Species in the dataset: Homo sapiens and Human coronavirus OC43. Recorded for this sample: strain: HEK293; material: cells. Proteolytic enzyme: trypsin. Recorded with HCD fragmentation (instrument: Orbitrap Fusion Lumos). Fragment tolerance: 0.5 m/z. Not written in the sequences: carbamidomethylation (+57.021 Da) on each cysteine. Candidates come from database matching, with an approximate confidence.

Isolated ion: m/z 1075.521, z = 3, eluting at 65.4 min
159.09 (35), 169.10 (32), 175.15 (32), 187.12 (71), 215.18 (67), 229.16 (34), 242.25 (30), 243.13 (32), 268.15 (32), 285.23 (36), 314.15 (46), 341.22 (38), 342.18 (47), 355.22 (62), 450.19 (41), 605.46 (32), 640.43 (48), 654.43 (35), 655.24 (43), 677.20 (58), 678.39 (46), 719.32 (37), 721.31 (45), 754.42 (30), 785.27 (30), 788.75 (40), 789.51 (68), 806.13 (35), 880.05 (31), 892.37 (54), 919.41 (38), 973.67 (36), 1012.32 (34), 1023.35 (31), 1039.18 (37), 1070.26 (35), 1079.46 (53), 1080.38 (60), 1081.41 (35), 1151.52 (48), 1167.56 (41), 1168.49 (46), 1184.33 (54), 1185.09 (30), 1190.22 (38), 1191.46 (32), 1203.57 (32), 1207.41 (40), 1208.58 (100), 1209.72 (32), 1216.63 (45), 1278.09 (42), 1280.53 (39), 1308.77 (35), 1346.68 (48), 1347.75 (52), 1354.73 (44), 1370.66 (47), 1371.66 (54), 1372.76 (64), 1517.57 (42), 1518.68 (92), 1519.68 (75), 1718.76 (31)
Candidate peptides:
1) QRPALGGAGTLEGVEASLFYQCLENLCDR	near certain, 99%
Theoretical neutral mass: 3223.5390 Da | Intensity explained: 24% | Cleavages seen: 14 of 28 | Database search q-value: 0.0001 | Protein match: Centriolar satellite-associated tubulin polyglutamylase complex regulator 1 (CSTPP1, Q9H6J7) | Residues: 184-212
Assignments:
1208.58 → b13
677.20 → y5
1079.46 → y8
1151.52 → b12
1370.66 → y10
1517.57 → y11
450.19 → y3
1207.41 → y9
919.41 → y7
719.32 → b15^2
285.23 → b2
654.43 → b14^2
1209.72 → b13 13C
175.15 → y1
754.42 → b16^2